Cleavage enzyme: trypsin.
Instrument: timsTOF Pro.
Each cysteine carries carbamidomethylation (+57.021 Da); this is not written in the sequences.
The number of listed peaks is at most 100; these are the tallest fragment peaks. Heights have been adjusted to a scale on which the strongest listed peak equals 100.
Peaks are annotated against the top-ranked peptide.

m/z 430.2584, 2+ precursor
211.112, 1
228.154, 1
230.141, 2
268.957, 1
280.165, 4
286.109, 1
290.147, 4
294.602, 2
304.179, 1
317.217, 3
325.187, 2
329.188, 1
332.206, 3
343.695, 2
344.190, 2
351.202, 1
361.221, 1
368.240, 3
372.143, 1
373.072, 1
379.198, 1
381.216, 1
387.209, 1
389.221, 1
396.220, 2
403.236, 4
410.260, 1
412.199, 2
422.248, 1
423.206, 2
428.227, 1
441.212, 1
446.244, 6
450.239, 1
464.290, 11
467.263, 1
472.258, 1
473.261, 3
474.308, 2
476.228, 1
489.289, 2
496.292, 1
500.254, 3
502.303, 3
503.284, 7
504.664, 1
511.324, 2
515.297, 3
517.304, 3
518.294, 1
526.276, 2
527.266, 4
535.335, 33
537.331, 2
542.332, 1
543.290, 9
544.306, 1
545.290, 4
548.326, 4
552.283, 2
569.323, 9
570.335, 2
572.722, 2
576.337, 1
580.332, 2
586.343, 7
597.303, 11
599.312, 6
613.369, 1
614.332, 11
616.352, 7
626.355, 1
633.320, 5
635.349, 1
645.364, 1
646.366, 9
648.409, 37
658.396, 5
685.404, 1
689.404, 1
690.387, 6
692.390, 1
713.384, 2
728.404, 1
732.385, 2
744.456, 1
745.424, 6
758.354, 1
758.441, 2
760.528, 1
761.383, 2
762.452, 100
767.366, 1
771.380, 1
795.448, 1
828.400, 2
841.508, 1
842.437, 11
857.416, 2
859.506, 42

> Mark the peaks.
317.217 y3, 325.187 b3, 379.198 b4-NH3, 389.221 AFAV internal, 396.220 b4, 403.236 IAFA internal, 464.290 y4, 515.297 a5, 518.294 y5-NH3, 526.276 b5-NH3, 543.290 b5, 597.303 b6-NH3, 614.332 b6, 648.409 y6, 685.404 a7, 713.384 b7, 745.424 y7-NH3, 762.452 y7, 859.506 prec

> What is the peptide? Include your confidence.
PNIAFAVK
Estimated confidence: 99%

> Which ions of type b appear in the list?
b3, b4, b5, b6 and b7.

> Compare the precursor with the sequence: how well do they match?
Calculation gives m/z 430.2554, hence an error of +6.9 ppm.

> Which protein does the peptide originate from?
26S proteasome non-ATPase regulatory subunit 8 A (AM587_10014919, A0A0W8C3J6), residues 137 to 144; the same sequence is also encoded elsewhere (other genes: 2).

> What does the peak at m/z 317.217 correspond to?
m/z 317.217 represents y3, namely the last 3 residues (AVK), charge 1+.